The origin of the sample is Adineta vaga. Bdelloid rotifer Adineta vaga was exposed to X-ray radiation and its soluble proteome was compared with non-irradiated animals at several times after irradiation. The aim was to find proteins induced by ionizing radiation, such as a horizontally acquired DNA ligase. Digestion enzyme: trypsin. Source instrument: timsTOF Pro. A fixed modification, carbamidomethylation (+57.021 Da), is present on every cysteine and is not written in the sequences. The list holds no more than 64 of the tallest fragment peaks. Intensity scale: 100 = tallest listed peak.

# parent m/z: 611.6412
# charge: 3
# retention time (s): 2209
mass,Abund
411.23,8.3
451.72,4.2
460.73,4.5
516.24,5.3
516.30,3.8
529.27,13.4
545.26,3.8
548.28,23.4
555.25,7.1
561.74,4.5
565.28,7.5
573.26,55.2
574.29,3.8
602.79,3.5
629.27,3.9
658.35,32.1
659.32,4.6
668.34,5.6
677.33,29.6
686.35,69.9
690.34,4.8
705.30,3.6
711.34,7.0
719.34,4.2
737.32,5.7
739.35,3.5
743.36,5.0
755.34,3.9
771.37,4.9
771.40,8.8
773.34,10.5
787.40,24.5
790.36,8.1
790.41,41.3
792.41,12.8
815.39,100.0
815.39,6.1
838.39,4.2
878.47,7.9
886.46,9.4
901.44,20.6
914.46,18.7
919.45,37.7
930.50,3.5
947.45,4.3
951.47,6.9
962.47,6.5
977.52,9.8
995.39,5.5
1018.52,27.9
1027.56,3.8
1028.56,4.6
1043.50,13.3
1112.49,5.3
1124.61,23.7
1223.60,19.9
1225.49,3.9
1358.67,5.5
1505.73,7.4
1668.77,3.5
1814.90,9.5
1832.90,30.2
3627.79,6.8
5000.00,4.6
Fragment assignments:
m/z 411.23: y3
m/z 516.24: b4
m/z 545.26: a5
m/z 548.28: y4
m/z 565.28: y9-H2O 2+
m/z 573.26: b5
m/z 574.29: y9 2+
m/z 658.35: a6
m/z 659.32: y5-H2O
m/z 668.34: b6-H2O
m/z 677.33: y5
m/z 686.35: b6
m/z 787.40: a7
m/z 790.41: y6
m/z 815.39: b7
m/z 886.46: a8
m/z 901.44: y7-H2O
m/z 914.46: b8
m/z 919.45: y7
m/z 1018.52: y8
m/z 1043.50: b9
m/z 1505.73: b13-H2O
m/z 1832.90: precursor
Candidate: TREEGLEVELEHTYK (confident, 99%)
Modified residues: none
Molecular formula: C79H125N21O29
Mass error: +3.6 ppm
Stretches of unproven order: T1-E4, T13-K15